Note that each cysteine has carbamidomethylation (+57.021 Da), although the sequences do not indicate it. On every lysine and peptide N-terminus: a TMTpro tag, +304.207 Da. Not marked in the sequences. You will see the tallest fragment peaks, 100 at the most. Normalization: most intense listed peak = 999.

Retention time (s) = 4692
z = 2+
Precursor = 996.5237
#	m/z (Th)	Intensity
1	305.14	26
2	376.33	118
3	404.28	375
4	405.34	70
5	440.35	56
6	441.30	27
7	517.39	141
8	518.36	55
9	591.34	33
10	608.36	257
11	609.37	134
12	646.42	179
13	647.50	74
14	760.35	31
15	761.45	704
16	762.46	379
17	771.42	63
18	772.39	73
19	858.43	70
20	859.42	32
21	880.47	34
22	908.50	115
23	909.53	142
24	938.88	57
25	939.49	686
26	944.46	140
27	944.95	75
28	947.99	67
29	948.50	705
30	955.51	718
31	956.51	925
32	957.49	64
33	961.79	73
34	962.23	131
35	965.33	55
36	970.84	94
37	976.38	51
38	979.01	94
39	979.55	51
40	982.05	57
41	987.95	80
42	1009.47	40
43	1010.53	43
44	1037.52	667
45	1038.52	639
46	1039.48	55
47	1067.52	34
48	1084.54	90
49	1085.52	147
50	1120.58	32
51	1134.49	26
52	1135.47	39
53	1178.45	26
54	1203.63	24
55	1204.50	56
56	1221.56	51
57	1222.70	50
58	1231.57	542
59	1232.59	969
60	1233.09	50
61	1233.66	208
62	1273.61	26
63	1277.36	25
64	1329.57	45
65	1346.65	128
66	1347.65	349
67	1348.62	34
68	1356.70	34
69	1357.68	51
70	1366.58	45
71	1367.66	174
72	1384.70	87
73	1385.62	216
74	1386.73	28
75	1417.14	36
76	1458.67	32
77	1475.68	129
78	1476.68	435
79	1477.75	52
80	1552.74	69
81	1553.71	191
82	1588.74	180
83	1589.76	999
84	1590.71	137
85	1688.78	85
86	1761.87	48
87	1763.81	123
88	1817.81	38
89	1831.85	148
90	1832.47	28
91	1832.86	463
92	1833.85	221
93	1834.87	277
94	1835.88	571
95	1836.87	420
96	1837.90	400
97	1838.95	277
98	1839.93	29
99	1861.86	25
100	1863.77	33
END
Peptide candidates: {"VIEDFEPSYPAPARP": "99%"}
Mods: only the fixed ones | Formula: C86[13C]7H139N19[15N]2O27 | Share of listed intensity explained: 37% | Backbone bonds with an ion: 11 of 14 | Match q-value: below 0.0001 | Order not shown by the fragments: P10-A11, P12-R14
Fragment assignments: 376.33 is a(1) | 404.28 is b(1) | 405.34 is b(1) isotope | 440.35 is y(4) | 517.39 is b(2) | 518.36 is b(2) isotope | 591.34 is y(6)-NH3 | 608.36 is y(6) | 609.37 is y(6) isotope | 646.42 is b(3) | 647.50 is b(3) isotope | 761.45 is b(4) | 762.46 is b(4) isotope | 771.42 is y(7) | 858.43 is y(8) | 859.42 is y(8) isotope | 880.47 is a(5) | 908.50 is b(5) | 939.49 is b(14) 2+ | 955.51 is y(9) | 1009.47 is a(6) | 1037.52 is b(6) | 1067.52 is y(10)-NH3 | 1084.54 is y(10) | 1134.49 is b(7) | 1203.63 is b(8)-H2O | 1221.56 is b(8) | 1231.57 is y(11) | 1329.57 is y(12)-NH3 | 1346.65 is y(12) | 1356.70 is a(9) | 1367.66 is b(9)-NH3 | 1384.70 is b(9) | 1458.67 is y(13)-NH3 | 1475.68 is y(13) | 1552.74 is b(11) | 1588.74 is y(14)

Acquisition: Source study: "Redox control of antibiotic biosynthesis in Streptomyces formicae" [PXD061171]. Sampled organism(s): Streptomyces formicae. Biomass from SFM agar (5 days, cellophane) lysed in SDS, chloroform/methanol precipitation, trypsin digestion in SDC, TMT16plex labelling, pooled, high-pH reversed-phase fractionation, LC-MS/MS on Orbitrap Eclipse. Sample details: material: whole-cell biomass; medium: SFM agar; time: 5 days growth. Digestion: trypsin. The measurements used Orbitrap Eclipse as the mass spectrometer and CID for fragmentation. Low-resolution MS/MS; allow 0.5 m/z on fragment masses.